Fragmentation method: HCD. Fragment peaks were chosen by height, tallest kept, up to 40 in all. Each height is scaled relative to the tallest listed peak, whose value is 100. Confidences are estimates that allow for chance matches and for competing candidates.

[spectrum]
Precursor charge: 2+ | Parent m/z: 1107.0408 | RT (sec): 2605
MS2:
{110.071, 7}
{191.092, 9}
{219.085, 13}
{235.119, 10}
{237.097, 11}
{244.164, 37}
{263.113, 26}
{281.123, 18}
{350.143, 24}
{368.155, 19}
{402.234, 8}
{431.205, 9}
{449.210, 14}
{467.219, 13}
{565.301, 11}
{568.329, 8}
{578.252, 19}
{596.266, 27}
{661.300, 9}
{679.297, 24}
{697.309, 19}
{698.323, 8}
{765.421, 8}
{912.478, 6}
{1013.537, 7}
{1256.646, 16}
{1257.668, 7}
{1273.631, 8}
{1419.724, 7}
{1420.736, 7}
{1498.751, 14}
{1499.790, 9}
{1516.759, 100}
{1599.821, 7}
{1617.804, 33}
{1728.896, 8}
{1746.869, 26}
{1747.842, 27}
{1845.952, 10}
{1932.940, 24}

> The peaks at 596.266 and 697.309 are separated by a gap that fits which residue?
Observed 101.043, residue mass 101.048, matched to threonine (T).

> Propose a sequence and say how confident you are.
1. (ac)-THSVETPYGSVTFTVYGTPK, probability 0.99

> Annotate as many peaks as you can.
y14: 1516.76
y2: 244.16
y15: 1617.80
b5: 596.27
y16: 1746.87
b2-H2O: 263.11
b3-H2O: 350.14
b6-H2O: 679.30
y18: 1932.94
b5-H2O: 578.25
b3: 368.16
b6: 697.31
b2: 281.12
y12: 1256.65
y14-H2O: 1498.75
b4-H2O: 449.21
b4: 467.22
y5: 565.30
y17: 1845.95
y7: 765.42
y4: 402.23
y9: 1013.54
y13 M+1: 1420.74
y15-H2O: 1599.82
y13: 1419.72
immonium H: 110.07
y8: 912.48

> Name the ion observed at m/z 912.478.
For m/z 912.478, the assignment is y8: the last 8 residues (FTVYGTPK), charge 1+.

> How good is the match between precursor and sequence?
Theoretical m/z 1107.0417; mass error -0.8 ppm.

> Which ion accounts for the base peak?
Ion y14 is the peak at m/z 1516.759: the last 14 residues (PYGSVTFTVYGTPK), charge 1+.